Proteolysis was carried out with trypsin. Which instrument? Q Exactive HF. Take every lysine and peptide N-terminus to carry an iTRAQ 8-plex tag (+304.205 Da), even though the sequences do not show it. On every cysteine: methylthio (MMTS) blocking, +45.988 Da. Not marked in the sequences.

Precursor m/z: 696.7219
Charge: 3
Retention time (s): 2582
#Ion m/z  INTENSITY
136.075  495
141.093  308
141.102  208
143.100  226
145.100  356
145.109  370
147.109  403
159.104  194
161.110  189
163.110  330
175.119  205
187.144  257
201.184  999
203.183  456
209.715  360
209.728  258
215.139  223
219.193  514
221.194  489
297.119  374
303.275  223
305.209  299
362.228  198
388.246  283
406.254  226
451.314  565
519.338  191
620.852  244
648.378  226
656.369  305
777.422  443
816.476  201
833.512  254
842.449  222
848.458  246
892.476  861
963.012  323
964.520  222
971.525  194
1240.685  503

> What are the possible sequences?
* TLEEAPFYPREK - secure, 99%

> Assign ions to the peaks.
immonium Y (136.075); tag ion (305.209); b1 (406.254); y1 (451.314); b2 (519.338); y7^2 (620.852); b3 (648.378); y8^2 (656.369); b4 (777.422); y4-NH3 (816.476); y4 (833.512); b5 (848.458); y7 (1240.685)

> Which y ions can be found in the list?
y1, y4, y7 and y8.

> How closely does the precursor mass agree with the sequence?
Since the calculated m/z is 696.7244, the error works out to -3.5 ppm.

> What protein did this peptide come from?
COX VIIa-like protein (CFC21_028425, A0A9R1EQH4), residues 2 to 13; the same sequence is also encoded elsewhere (other genes: 1).